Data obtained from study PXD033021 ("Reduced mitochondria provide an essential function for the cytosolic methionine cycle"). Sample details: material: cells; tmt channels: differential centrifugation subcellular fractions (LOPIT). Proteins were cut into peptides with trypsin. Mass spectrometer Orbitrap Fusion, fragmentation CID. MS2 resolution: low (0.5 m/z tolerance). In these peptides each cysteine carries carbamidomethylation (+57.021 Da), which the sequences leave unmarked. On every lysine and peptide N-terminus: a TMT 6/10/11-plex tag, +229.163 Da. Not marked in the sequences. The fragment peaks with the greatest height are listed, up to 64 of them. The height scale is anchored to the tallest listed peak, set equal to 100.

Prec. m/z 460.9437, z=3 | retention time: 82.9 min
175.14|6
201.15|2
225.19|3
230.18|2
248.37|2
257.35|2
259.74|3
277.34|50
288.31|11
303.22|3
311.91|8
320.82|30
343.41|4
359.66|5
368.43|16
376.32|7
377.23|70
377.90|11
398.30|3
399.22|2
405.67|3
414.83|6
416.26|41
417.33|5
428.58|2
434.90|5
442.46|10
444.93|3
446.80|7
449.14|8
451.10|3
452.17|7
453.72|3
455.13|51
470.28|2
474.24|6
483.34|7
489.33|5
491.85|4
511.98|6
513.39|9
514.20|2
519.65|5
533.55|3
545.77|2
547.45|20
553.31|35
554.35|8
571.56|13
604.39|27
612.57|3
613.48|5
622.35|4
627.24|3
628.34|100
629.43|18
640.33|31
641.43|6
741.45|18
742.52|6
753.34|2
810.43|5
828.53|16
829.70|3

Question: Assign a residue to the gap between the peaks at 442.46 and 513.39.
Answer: The step is 70.93; alanine (A) has residue mass 71.04 and matches it.

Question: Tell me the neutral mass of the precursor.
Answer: By the relation M = (m/z − 1.00728) × 3, M is 1379.809 Da.

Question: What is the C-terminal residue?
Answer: Residue: arginine (R).

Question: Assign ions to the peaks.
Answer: y1 at 175.14, y2 at 288.31, y3 at 416.26, y4 at 553.31, y4^2 at 277.34, y5 at 640.33, y5^2 at 320.82, y6 at 753.34, y6^2 at 377.23, y7^2 at 434.90, y8^2 at 470.28, b2 at 442.46, b3 at 513.39, b4 at 628.34, b5 at 741.45, b6 at 828.53, b7^2 at 483.34, b8^2 at 547.45, y3-H2O at 398.30, y6-H2O^2 at 368.43, precursor-H2O^3 at 455.13, y3 isotope at 417.33, b3 isotope at 514.20, y4 isotope at 554.35, b4 isotope at 629.43, y5 isotope at 641.43, b5 isotope at 742.52, b6 isotope at 829.70

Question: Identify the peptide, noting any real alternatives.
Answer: LVADLSHQIR
How sure: 99%